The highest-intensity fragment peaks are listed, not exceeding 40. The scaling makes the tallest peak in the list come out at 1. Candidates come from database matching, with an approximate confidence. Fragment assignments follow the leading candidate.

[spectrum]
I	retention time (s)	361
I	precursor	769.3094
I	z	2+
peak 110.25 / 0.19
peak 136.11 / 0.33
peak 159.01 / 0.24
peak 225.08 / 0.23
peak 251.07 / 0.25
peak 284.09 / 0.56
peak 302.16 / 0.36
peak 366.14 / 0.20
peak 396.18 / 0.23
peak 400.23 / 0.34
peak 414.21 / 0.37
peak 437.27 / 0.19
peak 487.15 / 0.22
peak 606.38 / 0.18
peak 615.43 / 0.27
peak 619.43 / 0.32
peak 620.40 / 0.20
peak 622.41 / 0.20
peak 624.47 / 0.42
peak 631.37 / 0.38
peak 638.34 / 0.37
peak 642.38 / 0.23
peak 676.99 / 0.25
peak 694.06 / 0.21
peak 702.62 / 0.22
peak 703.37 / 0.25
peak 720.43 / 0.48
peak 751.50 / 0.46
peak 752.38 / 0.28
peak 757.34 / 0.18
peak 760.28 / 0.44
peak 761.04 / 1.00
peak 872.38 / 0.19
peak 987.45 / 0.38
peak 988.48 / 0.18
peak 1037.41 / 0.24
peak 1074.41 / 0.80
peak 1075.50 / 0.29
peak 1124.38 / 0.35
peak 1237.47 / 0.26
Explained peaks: 760.28 is prec-H2O^2, 624.47 is y5, 631.37 is y10^2, 414.21 is b3, 638.34 is b5, 1124.38 is y9, 400.23 is y3, 1037.41 is y8, 396.18 is b3-H2O, 487.15 is y4, 622.41 is y10-H2O^2, 110.25 is Imm-H
Match: EFHSHEFHSHED
Probability correct: 99%
Runners-up: n/a
Elemental formula: C67H84N20O23 | Calculated monoisotopic mass: 1536.6018 Da | Error: +1.6 ppm | Matched intensity: 29% | Bonds covered: 7 of 11 | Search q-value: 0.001 | From protein: Osteopontin (SPP1, P10451) | Position in protein: 272-283 | Organism: Homo sapiens | Measured neutral mass: 1536.604 Da | Termini: one end was not made by the enzyme

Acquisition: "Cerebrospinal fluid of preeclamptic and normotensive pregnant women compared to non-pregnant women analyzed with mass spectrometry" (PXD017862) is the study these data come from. The sample was prepared from Homo sapiens. Digestion: trypsin. Spectra from Orbitrap Fusion Lumos, fragmentation method HCD. Fragment m/z values are accurate only to about 0.5.